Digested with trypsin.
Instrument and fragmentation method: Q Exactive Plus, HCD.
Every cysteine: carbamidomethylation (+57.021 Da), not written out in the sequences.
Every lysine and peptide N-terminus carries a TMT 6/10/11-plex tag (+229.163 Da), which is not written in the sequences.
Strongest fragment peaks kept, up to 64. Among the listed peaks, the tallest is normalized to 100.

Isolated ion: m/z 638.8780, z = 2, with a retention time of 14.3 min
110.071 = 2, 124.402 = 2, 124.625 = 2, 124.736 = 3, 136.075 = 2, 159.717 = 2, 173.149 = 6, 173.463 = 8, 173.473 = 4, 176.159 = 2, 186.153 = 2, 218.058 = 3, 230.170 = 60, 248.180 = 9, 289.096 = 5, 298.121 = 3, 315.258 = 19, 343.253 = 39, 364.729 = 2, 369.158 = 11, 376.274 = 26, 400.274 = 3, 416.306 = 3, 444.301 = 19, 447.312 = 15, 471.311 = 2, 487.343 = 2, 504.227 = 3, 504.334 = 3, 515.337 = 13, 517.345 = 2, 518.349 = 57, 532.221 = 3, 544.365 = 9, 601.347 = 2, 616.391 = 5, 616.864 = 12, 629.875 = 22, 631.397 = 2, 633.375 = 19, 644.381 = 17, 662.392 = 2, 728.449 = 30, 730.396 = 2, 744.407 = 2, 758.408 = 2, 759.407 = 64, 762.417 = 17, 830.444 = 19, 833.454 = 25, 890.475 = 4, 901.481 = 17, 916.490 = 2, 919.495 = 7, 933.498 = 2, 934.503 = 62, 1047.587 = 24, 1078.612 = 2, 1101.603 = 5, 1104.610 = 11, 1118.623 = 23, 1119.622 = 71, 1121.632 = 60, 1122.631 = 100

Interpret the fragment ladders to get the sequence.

For precursor m/z 638.8780 and charge 2+: neutral mass 1275.741 Da.

The y series goes from the C-terminus, and its starting value is water plus a proton (19.018):
y1 376.274: +357.256 = K(+229.16)
y2 447.312: +71.038 = A
y3 518.349: +71.037 = A
y4 633.375: +115.026 = D
y5 762.417: +129.042 = E
y6 833.454: +71.037 = A
y7 934.503: +101.049 = T
From the final y ion to the full peptide (MH+): 342.25 = L/I with the terminal +229.16

The b-ion series, read from the N-terminus, with a start of 1.007 (one proton):
b1 343.253: +342.246 = L/I with the terminal +229.16
b2 444.301: +101.048 = T
b3 515.337: +71.036 = A
b4 644.381: +129.044 = E
b5 759.407: +115.026 = D
b6 830.444: +71.037 = A
b7 901.481: +71.037 = A
Gap between the last b ion and the whole peptide (MH+, less water): 357.26 = K(+229.16)

The sequence assigned to this spectrum is LTAEDAAK, and its computed mass is 1275.744 Da. The masses do not tell L from I, so that choice is not read from the ladders.

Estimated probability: 99%
Interpreted peaks:
ion	m/z
intact tag	230.17
a1	315.26
b1	343.25
y1	376.27
a2	416.31
b2	444.30
y2	447.31
a3	487.34
b3	515.34
y3	518.35
precursor-H2O++	629.88
y4	633.38
b4	644.38
y5-H2O	744.41
b5	759.41
y5	762.42
b6	830.44
y6	833.45
b7	901.48
y7-H2O	916.49
y7	934.50